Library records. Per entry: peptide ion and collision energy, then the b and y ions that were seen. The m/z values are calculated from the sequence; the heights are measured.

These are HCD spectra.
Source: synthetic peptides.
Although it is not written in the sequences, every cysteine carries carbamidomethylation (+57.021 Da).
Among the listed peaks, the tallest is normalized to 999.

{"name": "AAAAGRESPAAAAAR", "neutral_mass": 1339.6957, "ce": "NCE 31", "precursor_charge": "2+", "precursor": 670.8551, "mz": [143.0815, 175.1190, 214.1186, 285.1557, 441.7250, 477.2436, 498.2783, 548.2807, 627.3573, 714.3893, 843.4319, 1024.5171, 1095.5542, 1166.5913], "intensity": [336, 999, 818, 292, 350, 541, 392, 281, 975, 626, 692, 312, 291, 984], "ann": ["b2", "y1", "b3", "b4", "b10^2", "b11^2", "b6", "b13^2", "y7", "y8", "y9", "b12", "b13", "b14"]}

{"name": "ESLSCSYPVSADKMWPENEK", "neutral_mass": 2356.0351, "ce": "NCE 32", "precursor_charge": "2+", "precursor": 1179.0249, "mz": [217.0819, 390.1983, 417.1980, 519.2409, 616.2937, 664.2607, 765.8665, 802.3730, 827.3240, 847.3981, 890.9142, 933.4135, 970.9295, 1061.5084, 1110.4772, 1176.5354, 1247.5725, 1334.6045, 1530.7257, 1555.6768, 1741.7560], "intensity": [57, 107, 93, 70, 999, 40, 187, 311, 46, 49, 55, 93, 42, 94, 40, 73, 112, 186, 612, 47, 61], "ann": ["b2", "y3", "b4", "y4", "y5", "b6", "y13^2", "y6", "b7", "y14^2", "y15^2", "y7", "y16^2", "y8", "b10", "y9", "y10", "y11", "y13", "b14", "b15"]}

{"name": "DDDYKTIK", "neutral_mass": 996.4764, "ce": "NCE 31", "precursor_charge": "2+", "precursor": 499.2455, "mz": [147.1128, 231.0612, 260.1969, 326.7050, 346.0881, 361.2445, 384.2185, 441.7320, 489.3395, 509.1514, 637.2464, 652.4028, 738.2941, 767.4298, 851.3781, 882.4567], "intensity": [999, 909, 205, 333, 680, 454, 647, 911, 462, 125, 100, 775, 372, 906, 144, 159], "ann": ["y1", "b2", "y2", "y5^2", "b3", "y3", "y6^2", "y7^2", "y4", "b4", "b5", "y5", "b6", "y6", "b7", "y7"]}

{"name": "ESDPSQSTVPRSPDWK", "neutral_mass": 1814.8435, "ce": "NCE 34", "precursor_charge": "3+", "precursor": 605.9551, "mz": [147.1128, 217.0819, 332.1089, 333.1921, 443.2325, 492.7667, 543.2905, 545.2719, 586.8066, 632.3038, 650.8359, 694.3519, 742.8782, 788.4050, 800.3917, 843.9077, 885.4577, 984.5261, 1085.5739, 1172.6058, 1300.6644, 1387.6964], "intensity": [235, 53, 22, 999, 156, 63, 67, 38, 348, 40, 169, 519, 466, 32, 48, 10, 634, 119, 114, 192, 32, 55], "ann": ["y1", "b2", "b3", "y2", "y7^2", "y8^2", "y9^2", "y4", "y10^2", "y5", "y11^2", "y12^2", "y13^2", "y6", "y14^2", "y15^2", "y7", "y8", "y9", "y10", "y11", "y12"]}

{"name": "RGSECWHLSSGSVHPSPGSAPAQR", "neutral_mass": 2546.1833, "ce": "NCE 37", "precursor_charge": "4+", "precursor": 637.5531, "mz": [175.1190, 236.1373, 392.2090, 430.2045, 435.7250, 457.1903, 471.2674, 484.2514, 513.7324, 527.5723, 542.3045, 552.7809, 557.2484, 588.9339, 590.2351, 600.7643, 621.2848, 629.2751, 672.7911, 686.3580, 717.8578, 722.3253, 761.3738, 776.3145, 783.4108, 790.8548, 817.9159, 870.4428, 913.3734, 967.4955, 1026.4574, 1104.5544, 1443.6434], "intensity": [159, 29, 460, 86, 36, 470, 286, 45, 225, 65, 87, 29, 164, 37, 176, 57, 30, 109, 326, 283, 35, 113, 104, 325, 999, 44, 67, 255, 155, 587, 41, 45, 81], "ann": ["y1", "y4^2", "y8^2", "b4", "y9^2", "b7^2", "y4", "y10^2", "b8^2", "b14^3", "y5", "y11^2", "b9^2", "b16^3", "b5", "b10^2", "b17^3", "b11^2", "b12^2", "y7", "y15^2", "b13^2", "y16^2", "b6", "y8", "b14^2", "y17^2", "y9", "b7", "y10", "b8", "y11", "b13"]}

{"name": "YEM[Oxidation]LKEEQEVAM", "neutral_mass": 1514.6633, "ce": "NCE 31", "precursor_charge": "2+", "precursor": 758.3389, "mz": [150.0583, 221.0954, 293.1132, 320.1638, 440.1486, 449.2065, 470.2101, 534.2393, 553.2327, 577.2650, 598.7606, 648.2949, 681.3276, 810.3702, 939.4128, 963.4452, 1067.4714, 1196.5140, 1223.5647, 1295.5824, 1366.6195], "intensity": [646, 847, 548, 43, 448, 36, 37, 342, 223, 36, 999, 169, 99, 98, 170, 58, 250, 649, 50, 126, 31], "ann": ["y1", "y2", "b2", "y3", "b3", "y4", "b7^2", "b8^2", "b4", "y5", "b9^2", "b10^2", "b5", "b6", "b7", "y8", "b8", "b9", "y10", "b10", "b11"]}

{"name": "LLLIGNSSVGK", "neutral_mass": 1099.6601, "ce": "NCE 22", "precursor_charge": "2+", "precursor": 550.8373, "mz": [147.1128, 204.1343, 227.1754, 303.2027, 340.2595, 381.2112, 390.2347, 437.7533, 453.3435, 477.2667, 494.2953, 510.3650, 591.3097, 624.4079, 648.3311, 711.4399, 761.4152, 798.4720, 874.4993, 897.5404, 954.5618, 987.5833], "intensity": [10, 67, 999, 15, 582, 15, 16, 495, 155, 22, 67, 21, 59, 4, 639, 4, 430, 2, 567, 8, 3, 28], "ann": ["y1", "y2", "b2", "y3", "b3", "y8^2", "y4", "y9^2", "b4", "y5", "y10^2", "b5", "y6", "b6", "y7", "b7", "y8", "b8", "y9", "b9", "b10", "y10"]}

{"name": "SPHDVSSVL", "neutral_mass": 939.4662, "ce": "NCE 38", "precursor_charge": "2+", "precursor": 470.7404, "mz": [132.1019, 185.0921, 231.1703, 322.1510, 437.1779, 536.2463, 623.2784, 710.3104], "intensity": [999, 112, 90, 111, 358, 349, 74, 123], "ann": ["y1", "b2", "y2", "b3", "b4", "b5", "b6", "b7"]}

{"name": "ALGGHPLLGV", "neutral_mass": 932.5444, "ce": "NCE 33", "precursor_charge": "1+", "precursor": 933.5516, "mz": [118.0863, 175.1077, 185.1284, 288.1918, 299.1714, 401.2758, 436.2303, 498.3286, 533.2831, 635.3875, 646.3671, 692.4090, 749.4304, 759.4512, 816.4727], "intensity": [10, 16, 9, 127, 14, 19, 999, 394, 193, 41, 443, 16, 48, 300, 83], "ann": ["y1", "y2", "b2", "y3", "b4", "y4", "b5", "y5", "b6", "y6", "b7", "y7", "y8", "b8", "b9"]}

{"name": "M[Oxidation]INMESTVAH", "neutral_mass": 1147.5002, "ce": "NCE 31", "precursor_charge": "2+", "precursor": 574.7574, "mz": [156.0768, 227.1139, 261.1267, 326.1823, 375.1697, 427.2299, 444.6976, 501.2397, 514.2620, 635.2527, 643.3046, 774.3451, 888.3880, 1001.4720], "intensity": [999, 549, 494, 145, 378, 95, 14, 10, 331, 48, 334, 323, 835, 81], "ann": ["y1", "y2", "b2", "y3", "b3", "y4", "y8^2", "y9^2", "y5", "b5", "y6", "y7", "y8", "y9"]}

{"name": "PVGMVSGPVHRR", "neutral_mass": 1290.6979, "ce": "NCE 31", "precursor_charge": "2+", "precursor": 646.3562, "mz": [175.1190, 197.1284, 254.1499, 385.1904, 404.7305, 454.2647, 484.2588, 548.2957, 571.2908, 597.8298, 721.4216, 808.4537, 824.4335, 907.5220, 1095.5840, 1117.5935], "intensity": [999, 238, 402, 481, 118, 147, 181, 555, 124, 404, 229, 344, 95, 149, 211, 564], "ann": ["y1", "b2", "b3", "b4", "y7^2", "y8^2", "b5", "y10^2", "b6", "y11^2", "y6", "y7", "b9", "y8", "y10", "b11"]}